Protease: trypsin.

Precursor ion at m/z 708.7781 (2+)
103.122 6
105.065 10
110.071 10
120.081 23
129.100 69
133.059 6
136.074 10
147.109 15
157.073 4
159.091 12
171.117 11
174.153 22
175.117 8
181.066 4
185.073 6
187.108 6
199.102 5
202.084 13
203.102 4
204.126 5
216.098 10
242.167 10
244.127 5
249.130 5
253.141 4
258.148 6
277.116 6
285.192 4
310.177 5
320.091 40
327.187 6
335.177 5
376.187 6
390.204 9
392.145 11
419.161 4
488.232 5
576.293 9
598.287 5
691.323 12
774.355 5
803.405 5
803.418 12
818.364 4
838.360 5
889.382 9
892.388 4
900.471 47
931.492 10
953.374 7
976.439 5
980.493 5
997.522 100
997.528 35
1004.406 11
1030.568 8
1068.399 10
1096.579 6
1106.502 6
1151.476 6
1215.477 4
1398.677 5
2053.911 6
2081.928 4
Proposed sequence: SNFDDM(ox)DWSGAR (prob. 0.99)
PTMs: oxidation on M6
Molecular formula: C58H81N17O23S
Measured neutral mass: 1415.542 Da
Order not fixed by the main ion series: S1-N2, S9-A11
Interpreted peaks: 120.081 (Imm-F), 159.091 (Imm-W), 175.117 (y1), 202.084 (b2), 390.204 (y4), 576.293 (y5), 691.323 (y6), 774.355 (y7-CH4SO), 838.360 (y7), 889.382 (y8-CH4SO), 953.374 (y8), 1004.406 (y9-CH4SO), 1068.399 (y9), 1151.476 (y10-CH4SO), 1215.477 (y10)